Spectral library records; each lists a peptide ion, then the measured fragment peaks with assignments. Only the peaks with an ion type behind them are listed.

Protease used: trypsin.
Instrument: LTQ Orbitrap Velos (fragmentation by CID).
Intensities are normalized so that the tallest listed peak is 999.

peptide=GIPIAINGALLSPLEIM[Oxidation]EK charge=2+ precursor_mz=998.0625
(423.191 60) (y3)
(452.285 29) (b5)
(536.275 65) (y4)
(565.372 70) (b6)
(665.318 45) (y5)
(679.415 36) (b7)
(790.439 52) (b9-17)
(807.472 103) (b9)
(875.454 496) (y7)
(903.537 58) (b10-17)
(904.004 32) (y17-18^2+)
(904.512 58) (y17-18^2+ iso1)
(913.010 355) (y17^2+)
(920.557 225) (b10)
(962.487 999) (y8)
(1005.643 24) (a11)
(1015.633 27) (b11-18)
(1016.618 99) (b11-17)
(1033.641 587) (b11)
(1075.569 286) (y9)
(1102.662 35) (b12-18)
(1120.673 320) (b12)
(1188.654 146) (y10)
(1259.698 32) (y11)
(1316.714 102) (y12)
(1330.818 27) (b14)
(1430.754 104) (y13)
(1459.852 53) (b15)
(1543.840 38) (y14)
(1572.932 62) (b16)
(1614.877 28) (y15)
Probability: 0.99

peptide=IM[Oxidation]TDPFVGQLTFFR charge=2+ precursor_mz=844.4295
(261.126 66) (b2)
(322.187 83) (y2)
(459.188 107) (b4-18)
(469.254 201) (y3)
(477.200 417) (b4)
(570.303 268) (y4)
(683.389 134) (y5)
(705.369 54) (y12-18^2+)
(721.320 102) (b6)
(802.377 93) (b7-18)
(811.443 57) (y6)
(812.430 305) (parent-64^2+)
(820.388 609) (b7)
(868.465 766) (y7)
(967.539 185) (y8)
(1005.466 113) (b9)
(1118.554 144) (b10)
(1211.655 999) (y10)
(1219.604 116) (b11)
(1326.681 115) (y11)
(1366.678 69) (b12)
(1427.726 331) (y12)
Probability: 0.99

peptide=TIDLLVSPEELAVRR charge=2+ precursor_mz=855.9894
(330.166 24) (b3)
(425.240 39) (b4-18)
(443.247 27) (b4)
(485.275 19) (y8^2+)
(528.793 55) (y9^2+)
(538.323 50) (b5-18)
(556.333 20) (b5)
(578.326 30) (y10^2+)
(614.409 83) (y5)
(634.872 39) (y11^2+)
(637.391 33) (b6-18)
(682.405 27) (y12-18^2+)
(682.911 32) (y12-18^2+ iso1)
(691.410 999) (y12^2+)
(742.442 30) (b7)
(743.449 87) (y6)
(748.924 60) (y13^2+)
(846.989 27) (parent-18^2+)
(952.522 67) (y8-17)
(969.552 43) (y8)
(1039.552 127) (y9-17)
(1056.584 58) (y9)
(1138.621 68) (y10-17)
(1155.643 19) (y10)
(1251.708 21) (y11-17)
(1536.864 52) (b14)
Probability: 0.99